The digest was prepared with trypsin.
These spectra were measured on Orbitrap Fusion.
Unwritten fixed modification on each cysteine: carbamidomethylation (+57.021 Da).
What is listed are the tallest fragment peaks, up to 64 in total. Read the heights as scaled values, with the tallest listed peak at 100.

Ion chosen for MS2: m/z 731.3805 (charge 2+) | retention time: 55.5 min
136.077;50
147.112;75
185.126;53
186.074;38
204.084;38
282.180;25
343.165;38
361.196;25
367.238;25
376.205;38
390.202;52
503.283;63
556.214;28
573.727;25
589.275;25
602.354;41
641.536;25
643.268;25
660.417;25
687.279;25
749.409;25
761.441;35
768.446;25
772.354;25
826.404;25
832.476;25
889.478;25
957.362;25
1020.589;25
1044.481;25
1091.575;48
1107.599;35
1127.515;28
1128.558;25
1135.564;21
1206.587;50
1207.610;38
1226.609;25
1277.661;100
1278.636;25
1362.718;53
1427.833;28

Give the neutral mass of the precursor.
That works out to 1460.746 Da: (m/z − 1.00728) × 2.

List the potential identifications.
LAADDLNFVLQDK
Confidence: 90%

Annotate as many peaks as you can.
y1 +K at 147.11 | y3 +QD at 390.20 | y4 +L at 503.28 | y5 +V at 602.35 | y6 +F at 749.41 | y9 +DLN at 1091.58 | y10 +D at 1206.59 | y11 +A at 1277.66 | b2 +LA at 185.13

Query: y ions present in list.
y1, y3, y4, y5, y6, y9, y10 and y11.

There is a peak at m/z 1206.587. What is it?
The peak at m/z 1206.587 is the ion y10, which here means the last 10 residues (DDLNFVLQDK), charge 1+.

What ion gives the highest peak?
That's y11 at m/z 1277.661, in other words the last 11 residues (ADDLNFVLQDK), charge 1+.

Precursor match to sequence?
The expected m/z is 731.3828, making the error -3.2 ppm.